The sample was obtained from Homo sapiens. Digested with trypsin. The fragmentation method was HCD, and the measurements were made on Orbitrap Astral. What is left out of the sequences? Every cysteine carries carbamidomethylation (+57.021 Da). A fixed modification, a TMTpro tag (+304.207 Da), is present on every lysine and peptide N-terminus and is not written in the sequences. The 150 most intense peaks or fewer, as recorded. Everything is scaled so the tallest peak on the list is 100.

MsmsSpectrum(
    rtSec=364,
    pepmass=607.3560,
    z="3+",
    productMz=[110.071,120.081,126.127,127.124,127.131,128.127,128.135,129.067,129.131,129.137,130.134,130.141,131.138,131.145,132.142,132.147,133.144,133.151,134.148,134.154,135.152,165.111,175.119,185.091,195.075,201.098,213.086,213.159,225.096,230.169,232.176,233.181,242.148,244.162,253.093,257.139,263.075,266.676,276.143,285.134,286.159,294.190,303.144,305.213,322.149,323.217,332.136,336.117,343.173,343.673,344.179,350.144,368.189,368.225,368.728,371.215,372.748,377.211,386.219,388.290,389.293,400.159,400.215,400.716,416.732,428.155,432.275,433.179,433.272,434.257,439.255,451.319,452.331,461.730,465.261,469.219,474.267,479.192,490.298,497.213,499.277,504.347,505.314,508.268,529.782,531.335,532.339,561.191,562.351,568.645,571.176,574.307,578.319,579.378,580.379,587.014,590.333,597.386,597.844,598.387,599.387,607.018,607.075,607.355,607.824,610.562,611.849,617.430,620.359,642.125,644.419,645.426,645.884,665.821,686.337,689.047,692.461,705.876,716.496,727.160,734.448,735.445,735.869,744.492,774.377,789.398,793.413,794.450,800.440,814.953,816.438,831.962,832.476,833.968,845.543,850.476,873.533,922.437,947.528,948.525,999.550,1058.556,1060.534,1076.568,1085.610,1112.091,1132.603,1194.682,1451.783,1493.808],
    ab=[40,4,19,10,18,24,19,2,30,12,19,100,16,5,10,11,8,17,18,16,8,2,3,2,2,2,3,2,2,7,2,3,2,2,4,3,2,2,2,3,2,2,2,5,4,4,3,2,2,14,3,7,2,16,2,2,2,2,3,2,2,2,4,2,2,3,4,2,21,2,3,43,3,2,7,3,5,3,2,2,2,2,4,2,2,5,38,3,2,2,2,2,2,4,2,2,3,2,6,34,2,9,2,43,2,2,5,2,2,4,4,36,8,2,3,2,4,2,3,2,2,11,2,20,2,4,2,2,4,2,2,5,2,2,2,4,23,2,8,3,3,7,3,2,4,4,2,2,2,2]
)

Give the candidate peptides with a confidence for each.
QVLVEPDHFK
Confidence: 99%

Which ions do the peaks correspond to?
110.071 is imm. H, 120.081 is imm. F, 126.127 is reporter, 127.124 is reporter, 127.131 is reporter, 128.127 is reporter, 128.135 is reporter, 129.131 is reporter, 129.137 is reporter, 130.134 is reporter, 130.141 is reporter, 131.138 is reporter, 131.145 is reporter, 132.142 is reporter, 132.147 is reporter, 133.144 is reporter, 133.151 is reporter, 134.148 is reporter, 134.154 is reporter, 135.152 is reporter, 185.091 is int PD-CO, 213.086 is int PD, 213.159 is int VL, 225.096 is int DH-CO, 253.093 is int DH, 257.139 is int HF-CO, 285.134 is int HF, 305.213 is tag ion, 350.144 is int PDH, 368.225 is y(3) 2+, 368.728 is y(3) 2+ isotope, 400.159 is int DHF, 416.732 is y(4)-H2O 2+, 433.272 is b(1), 439.255 is int LVEP, 451.319 is y(1), 465.261 is y(5)-H2O 2+, 474.267 is y(5) 2+, 497.213 is int PDHF, 504.347 is a(2), 529.782 is y(6)-H2O 2+, 532.339 is b(2), 580.379 is y(2)-H2O, 598.387 is y(2), 599.387 is y(2) isotope, 607.355 is p 3+, 617.430 is a(3), 645.426 is b(3), 716.496 is a(4), 735.445 is y(3), 744.492 is b(4), 845.543 is a(5), 850.476 is y(4), 873.533 is b(5), 947.528 is y(5), 948.525 is y(5) isotope, 1058.556 is y(6)-H2O, 1076.568 is y(6), 1085.610 is b(7)

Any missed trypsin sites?
It has none.